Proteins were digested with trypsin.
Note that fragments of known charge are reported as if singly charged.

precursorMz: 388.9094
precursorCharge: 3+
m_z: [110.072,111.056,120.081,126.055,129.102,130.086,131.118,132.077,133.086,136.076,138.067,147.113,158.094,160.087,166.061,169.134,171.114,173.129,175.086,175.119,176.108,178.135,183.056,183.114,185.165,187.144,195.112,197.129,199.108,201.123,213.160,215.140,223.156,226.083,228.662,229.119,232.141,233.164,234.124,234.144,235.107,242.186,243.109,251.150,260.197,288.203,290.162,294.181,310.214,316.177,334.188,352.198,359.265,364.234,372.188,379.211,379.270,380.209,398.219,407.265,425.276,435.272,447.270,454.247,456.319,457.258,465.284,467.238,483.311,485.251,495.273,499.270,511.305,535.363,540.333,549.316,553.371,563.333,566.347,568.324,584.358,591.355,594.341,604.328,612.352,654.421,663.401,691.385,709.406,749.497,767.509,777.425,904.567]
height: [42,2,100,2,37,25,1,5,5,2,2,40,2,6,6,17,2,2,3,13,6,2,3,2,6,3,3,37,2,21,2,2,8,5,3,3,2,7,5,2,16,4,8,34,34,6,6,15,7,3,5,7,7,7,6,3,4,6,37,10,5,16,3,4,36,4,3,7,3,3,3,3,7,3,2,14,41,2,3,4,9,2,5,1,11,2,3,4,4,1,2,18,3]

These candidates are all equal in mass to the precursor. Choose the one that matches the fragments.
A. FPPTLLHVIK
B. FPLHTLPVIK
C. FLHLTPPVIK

C (FLHLTPPVIK). Matches among the b and y ions: 3 for A, 7 for B and 13 for C.

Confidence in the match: high, 99%
Identified fragments: y1 (147.11) | y2 (260.20) | y3 (359.27) | y4 (456.32) | y4^2 (228.66) | y5 (553.37) | y6 (654.42) | y7 (767.51) | y8 (904.57) | b3 (398.22) | b4 (511.31) | b5 (612.35) | b6 (709.41) | y1-H2O (129.10) | y1-NH3 (130.09) | y2-H2O (242.19) | y7-H2O (749.50) | b3-H2O (380.21) | b5-H2O (594.34) | a2 (233.16) | a4 (483.31) | a5 (584.36) | int PV-CO (169.13) | int TP-CO (171.11) | int VI-CO (185.17) | int LT-CO (187.14) | int PP (195.11) | int PV (197.13) | int TP (199.11) | int VI (213.16) | int LT (215.14) | int LH-CO (223.16) | int LH (251.15) | int PPV (294.18) | int PVI (310.21) | int HLT-H2O (334.19) | int HLT (352.20) | int LHL (364.23) | int PPVI (407.27) | int LHLT (465.28) | imm(H) (110.07) | imm(F) (120.08)